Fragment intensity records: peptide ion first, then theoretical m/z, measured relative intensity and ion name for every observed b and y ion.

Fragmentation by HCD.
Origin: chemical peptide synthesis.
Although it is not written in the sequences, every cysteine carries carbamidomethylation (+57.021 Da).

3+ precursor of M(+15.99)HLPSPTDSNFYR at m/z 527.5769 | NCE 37
picco 999.453 int. 30 y(8)
picco 902.400 int. 250 y(7)
picco 801.353 int. 480 y(6)
picco 686.326 int. 500 y(5)
picco 599.294 int. 260 y(4)
picco 582.270 int. 440 b(5)
picco 485.251 int. 280 y(3)
picco 398.186 int. 999 b(3)
picco 338.182 int. 200 y(2)
picco 285.102 int. 619 b(2)
picco 243.129 int. 190 y(3)(2+)
picco 175.119 int. 360 y(1)

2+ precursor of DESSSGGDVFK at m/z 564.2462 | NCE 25
picco 883.416 int. 999 y(9)
picco 796.384 int. 410 y(8)
picco 709.352 int. 400 y(7)
picco 622.320 int. 270 y(6)
picco 565.298 int. 50 y(5)
picco 442.211 int. 30 y(9)(2+)
picco 419.141 int. 10 b(4)
picco 398.695 int. 10 y(8)(2+)
picco 393.250 int. 30 y(3)
picco 332.109 int. 140 b(3)
picco 294.181 int. 80 y(2)
picco 245.077 int. 669 b(2)
picco 147.113 int. 40 y(1)

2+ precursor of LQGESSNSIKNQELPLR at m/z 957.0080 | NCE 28
picco 1738.897 int. 30 b(16)
picco 1671.866 int. 380 y(15)
picco 1614.845 int. 40 y(14)
picco 1528.760 int. 200 b(14)
picco 1485.802 int. 290 y(13)
picco 1415.676 int. 130 b(13)
picco 1398.770 int. 280 y(12)
picco 1311.738 int. 250 y(11)
picco 1286.634 int. 40 b(12)
picco 1197.695 int. 330 y(10)
picco 1158.575 int. 60 b(11)
picco 1110.663 int. 240 y(9)
picco 1044.532 int. 60 b(10)
picco 997.579 int. 779 y(8)
picco 916.437 int. 90 b(9)
picco 900.466 int. 250 y(16)(2+)
picco 869.484 int. 689 y(7)
picco 836.437 int. 999 y(15)(2+)
picco 807.926 int. 110 y(14)(2+)
picco 803.353 int. 80 b(8)
picco 755.441 int. 270 y(6)
picco 743.405 int. 430 y(13)(2+)
picco 716.321 int. 50 b(7)
picco 699.889 int. 90 y(12)(2+)
picco 656.373 int. 30 y(11)(2+)
picco 627.382 int. 150 y(5)
picco 515.246 int. 40 b(5)
picco 498.340 int. 480 y(4)
picco 428.214 int. 140 b(4)
picco 385.256 int. 989 y(3)
picco 299.171 int. 140 b(3)
picco 288.203 int. 50 y(2)
picco 242.150 int. 380 b(2)
picco 175.119 int. 250 y(1)

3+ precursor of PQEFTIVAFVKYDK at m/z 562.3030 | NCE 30
picco 1183.672 int. 53 y(10)
picco 1082.625 int. 64 y(9)
picco 969.540 int. 414 y(8)
picco 886.467 int. 85 b(8)
picco 870.472 int. 999 y(7)
picco 815.430 int. 138 b(7)
picco 799.435 int. 670 y(6)
picco 794.424 int. 96 y(13)(2+)
picco 769.898 int. 64 b(13)(2+)
picco 730.395 int. 149 y(12)(2+)
picco 716.361 int. 606 b(6)
picco 665.874 int. 85 y(11)(2+)
picco 652.366 int. 414 y(5)
picco 603.277 int. 521 b(5)
picco 592.340 int. 85 y(10)(2+)
picco 553.298 int. 425 y(4)
picco 541.816 int. 53 y(9)(2+)
picco 502.230 int. 276 b(4)
picco 485.274 int. 223 y(8)(2+)
picco 435.740 int. 298 y(7)(2+)
picco 425.203 int. 266 y(3)
picco 400.221 int. 287 y(6)(2+)
picco 355.161 int. 330 b(3)
picco 326.687 int. 42 y(5)(2+)
picco 262.140 int. 96 y(2)
picco 226.119 int. 361 b(2)
picco 147.113 int. 223 y(1)

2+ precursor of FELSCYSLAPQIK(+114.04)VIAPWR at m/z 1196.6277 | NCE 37
picco 1755.990 int. 50 y(14)
picco 1592.927 int. 120 y(13)
picco 1505.895 int. 120 y(12)
picco 1392.811 int. 350 y(11)
picco 1321.774 int. 999 y(10)
picco 1096.663 int. 60 y(8)
picco 983.578 int. 130 y(7)
picco 741.441 int. 50 y(6)
picco 642.372 int. 120 y(5)
picco 529.288 int. 190 y(4)
picco 477.234 int. 40 b(4)
picco 458.251 int. 230 y(3)
picco 390.202 int. 70 b(3)
picco 277.118 int. 330 b(2)
picco 175.119 int. 80 y(1)

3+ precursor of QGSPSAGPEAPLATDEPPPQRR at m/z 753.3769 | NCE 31
picco 1065.532 int. 110 y(21)(2+)
picco 1037.022 int. 100 y(20)(2+)
picco 993.506 int. 999 y(19)(2+)
picco 944.979 int. 390 y(18)(2+)
picco 901.463 int. 480 y(17)(2+)
picco 879.480 int. 110 y(7)
picco 865.945 int. 969 y(16)(2+)
picco 837.434 int. 539 y(15)(2+)
picco 788.908 int. 30 y(14)(2+)
picco 750.437 int. 160 y(6)
picco 724.386 int. 180 y(13)(2+)
picco 688.868 int. 200 y(12)(2+)
picco 440.243 int. 110 y(7)(2+)
picco 375.722 int. 210 y(6)(2+)
picco 273.119 int. 180 b(3)
picco 186.087 int. 160 b(2)
picco 175.119 int. 100 y(1)

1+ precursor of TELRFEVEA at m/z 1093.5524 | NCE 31
picco 1004.505 int. 250 b(8)
picco 992.505 int. 20 y(8)
picco 875.462 int. 70 b(7)
picco 863.462 int. 999 y(7)
picco 776.394 int. 260 b(6)
picco 750.378 int. 60 y(6)
picco 647.351 int. 40 b(5)
picco 594.277 int. 20 y(5)
picco 500.283 int. 210 b(4)
picco 344.182 int. 60 b(3)
picco 231.098 int. 200 b(2)

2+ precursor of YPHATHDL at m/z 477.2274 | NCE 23
picco 790.384 int. 20 y(7)
picco 707.326 int. 20 b(6)
picco 693.331 int. 100 y(6)
picco 556.273 int. 50 y(5)
picco 485.235 int. 20 y(4)
picco 469.219 int. 20 b(4)
picco 411.680 int. 130 b(7)(2+)
picco 398.182 int. 30 b(3)
picco 395.696 int. 210 y(7)(2+)
picco 384.188 int. 10 y(3)
picco 354.167 int. 20 b(6)(2+)
picco 347.169 int. 999 y(6)(2+)
picco 261.123 int. 50 b(2)
picco 247.129 int. 50 y(2)

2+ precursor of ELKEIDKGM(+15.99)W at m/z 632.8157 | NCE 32
picco 1060.534 int. 80 b(9)
picco 1022.498 int. 430 y(8)
picco 913.499 int. 60 b(8)
picco 894.403 int. 999 y(7)
picco 765.360 int. 749 y(6)
picco 728.383 int. 80 b(6)
picco 652.276 int. 749 y(5)
picco 568.294 int. 180 y(9)(2+)
picco 537.249 int. 360 y(4)
picco 530.771 int. 210 b(9)(2+)
picco 511.752 int. 909 y(8)(2+)
picco 500.271 int. 270 b(4)
picco 409.154 int. 90 y(3)
picco 371.229 int. 220 b(3)
picco 352.133 int. 190 y(2)
picco 243.134 int. 190 b(2)
picco 205.097 int. 430 y(1)

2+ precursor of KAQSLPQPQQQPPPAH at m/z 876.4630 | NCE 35
picco 1234.654 int. 60 b(11)
picco 1224.612 int. 120 y(11)
picco 1106.595 int. 30 b(10)
picco 999.501 int. 140 y(9)
picco 978.537 int. 20 b(9)
picco 753.425 int. 110 b(7)
picco 646.331 int. 10 y(6)
picco 625.367 int. 20 b(6)
picco 617.831 int. 10 b(11)(2+)
picco 612.810 int. 10 y(11)(2+)
picco 528.314 int. 220 b(5)
picco 518.272 int. 999 y(5)
picco 500.254 int. 30 y(9)(2+)
picco 421.219 int. 450 y(4)
picco 415.230 int. 40 b(4)
picco 328.198 int. 60 b(3)
picco 324.167 int. 180 y(3)
picco 227.114 int. 20 y(2)
picco 200.139 int. 30 b(2)
picco 156.077 int. 200 y(1)